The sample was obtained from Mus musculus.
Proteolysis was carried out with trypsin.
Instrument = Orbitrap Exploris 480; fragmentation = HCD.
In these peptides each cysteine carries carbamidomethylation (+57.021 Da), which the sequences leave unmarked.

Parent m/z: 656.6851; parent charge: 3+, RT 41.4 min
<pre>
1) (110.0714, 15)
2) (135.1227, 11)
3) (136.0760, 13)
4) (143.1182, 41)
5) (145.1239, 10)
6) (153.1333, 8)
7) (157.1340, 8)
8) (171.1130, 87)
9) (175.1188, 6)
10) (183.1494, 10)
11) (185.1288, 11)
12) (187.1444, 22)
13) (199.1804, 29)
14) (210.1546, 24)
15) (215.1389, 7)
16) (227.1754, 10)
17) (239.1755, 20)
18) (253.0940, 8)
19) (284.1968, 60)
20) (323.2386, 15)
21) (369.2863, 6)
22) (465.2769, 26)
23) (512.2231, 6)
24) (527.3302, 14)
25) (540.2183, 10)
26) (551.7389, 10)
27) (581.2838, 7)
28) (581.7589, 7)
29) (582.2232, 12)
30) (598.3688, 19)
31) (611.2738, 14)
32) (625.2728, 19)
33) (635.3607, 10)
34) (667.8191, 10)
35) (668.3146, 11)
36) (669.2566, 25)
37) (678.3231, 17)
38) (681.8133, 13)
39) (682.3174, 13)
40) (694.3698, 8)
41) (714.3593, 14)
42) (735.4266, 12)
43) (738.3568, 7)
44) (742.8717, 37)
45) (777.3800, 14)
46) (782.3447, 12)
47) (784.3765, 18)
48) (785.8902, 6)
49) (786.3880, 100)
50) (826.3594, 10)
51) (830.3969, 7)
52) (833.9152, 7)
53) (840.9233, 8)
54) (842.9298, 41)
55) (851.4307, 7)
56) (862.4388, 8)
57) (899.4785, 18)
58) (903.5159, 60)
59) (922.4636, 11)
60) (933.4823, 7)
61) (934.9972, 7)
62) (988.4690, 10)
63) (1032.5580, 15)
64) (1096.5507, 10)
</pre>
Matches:
1. VALLSGGGSGHEPAHAGFIGK(+6.02)	confident
Mods: a heavy SILAC label on K21; Formula: C81[13C]6H136N26O26; Calculated mass: 1967.0320 Da; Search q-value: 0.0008; Protein: Triokinase/FMN cyclase (Tkfc, Q8VC30); Taxon: Mus musculus; Measured neutral mass: 1967.033 Da; Order taken from the database: G7-H11, P13-A14, G17-F18
Ion assignments: 110.07 [imm(H)]; 135.12 [y1-H2O]; 143.12 [a2]; 153.13 [y1]; 157.13 [internal AL-CO]; 171.11 [b2]; 185.13 [internal AL]; 199.18 [internal LL-CO]; 210.15 [y2]; 227.18 [internal LL]; 284.20 [b3]; 323.24 [y3]; 527.33 [y5]; 581.28 [internal PAHAGF]; 598.37 [y6]; 714.36 [y15^2]; 735.43 [y7]; 742.87 [y16^2]; 777.38 [y17-H2O^2]; 786.39 [y17^2]; 842.93 [y18^2]; 899.48 [y19^2]; 903.52 [y9]; 935.00 [y20^2]; 1032.56 [y10]